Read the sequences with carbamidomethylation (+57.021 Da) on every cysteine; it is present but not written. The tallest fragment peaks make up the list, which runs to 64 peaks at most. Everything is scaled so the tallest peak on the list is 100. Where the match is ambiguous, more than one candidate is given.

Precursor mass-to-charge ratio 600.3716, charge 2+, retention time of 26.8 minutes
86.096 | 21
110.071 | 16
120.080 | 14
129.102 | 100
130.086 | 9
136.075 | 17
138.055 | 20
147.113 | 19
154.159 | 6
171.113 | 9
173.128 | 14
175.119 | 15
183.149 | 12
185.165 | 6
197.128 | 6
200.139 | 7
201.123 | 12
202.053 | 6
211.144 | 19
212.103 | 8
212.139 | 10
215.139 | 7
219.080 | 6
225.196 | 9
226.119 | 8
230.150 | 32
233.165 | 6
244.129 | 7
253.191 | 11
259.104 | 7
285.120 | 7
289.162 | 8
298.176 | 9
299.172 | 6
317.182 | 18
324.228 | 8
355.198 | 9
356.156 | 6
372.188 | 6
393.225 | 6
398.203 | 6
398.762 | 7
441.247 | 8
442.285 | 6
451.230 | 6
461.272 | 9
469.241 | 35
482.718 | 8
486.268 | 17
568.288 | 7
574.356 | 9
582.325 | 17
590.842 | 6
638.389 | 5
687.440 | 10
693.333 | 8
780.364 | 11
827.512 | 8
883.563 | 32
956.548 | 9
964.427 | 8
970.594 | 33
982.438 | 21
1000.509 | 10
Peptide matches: {"TKSPVIIQVSK": "very high"}
Chemical formula: C54H98N14O16; Explained intensity: 38%; Bonds covered: 6 of 10; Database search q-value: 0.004; Organism: Prevotella intermedia
Marked peaks: 86.096 imm(L/I) | 129.102 y1-H2O | 130.086 y1-NH3 | 147.113 y1 | 212.139 b2-H2O | 230.150 b2 | 299.172 b3-H2O | 317.182 b3 | 442.285 y8++ | 461.272 y4 | 574.356 y5 | 687.440 y6 | 883.563 y8 | 970.594 y9

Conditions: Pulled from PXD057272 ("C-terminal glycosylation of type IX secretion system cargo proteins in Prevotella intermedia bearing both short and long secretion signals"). Organism: Prevotella intermedia ATCC 25611 = DSM 20706. Conditions of this sample: strain: ATCC 25611; medium: brain-heart infusion and tryptic soy broth with hemin, vitamin K and cysteine; time: 24 h growth. The digesting enzyme was trypsin. The instrument in this experiment was Orbitrap Fusion Lumos.